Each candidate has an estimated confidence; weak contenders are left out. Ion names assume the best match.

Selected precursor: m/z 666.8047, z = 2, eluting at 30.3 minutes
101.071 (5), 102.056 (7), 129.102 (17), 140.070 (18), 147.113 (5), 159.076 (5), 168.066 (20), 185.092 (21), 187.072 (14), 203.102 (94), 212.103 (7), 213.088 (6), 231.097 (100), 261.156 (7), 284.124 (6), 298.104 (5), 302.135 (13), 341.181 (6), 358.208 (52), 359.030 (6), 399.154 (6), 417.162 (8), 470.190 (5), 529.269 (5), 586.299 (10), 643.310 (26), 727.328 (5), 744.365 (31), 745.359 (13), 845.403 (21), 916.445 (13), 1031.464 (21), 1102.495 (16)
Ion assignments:
y1	147.113
y2	261.156
y3	358.208
y5	529.269
y6	586.299
y7	643.310
y8	744.365
y9	845.403
y10	916.445
y11	1031.464
y12	1102.495
b2	231.097
b3	302.135
b4	417.162
y1-H2O	129.102
y3-NH3	341.181
y8-NH3	727.328
b2-H2O	213.088
b3-H2O	284.124
b4-H2O	399.154
b5-H2O	470.190
a2	203.102
int(TG)	159.076
int(AD)	187.072
int(NP)	212.103
immonium E	102.056
Candidate: TEADATTGGGNPNK
Match confidence: almost certain, 99%
Chemical formula: C52H85N17O24; Calculated mass: 1331.5953 Da; Mass error: -0.4 ppm; Backbone bonds with an ion: 11 of 13; Taxon: Glycine max; Residues the ladder does not order: T1-E2, G10-N11

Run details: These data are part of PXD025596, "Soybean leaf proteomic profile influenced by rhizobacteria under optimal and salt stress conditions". Biological source: Glycine max. The digestion used trypsin. MS instrument: Q Exactive HF.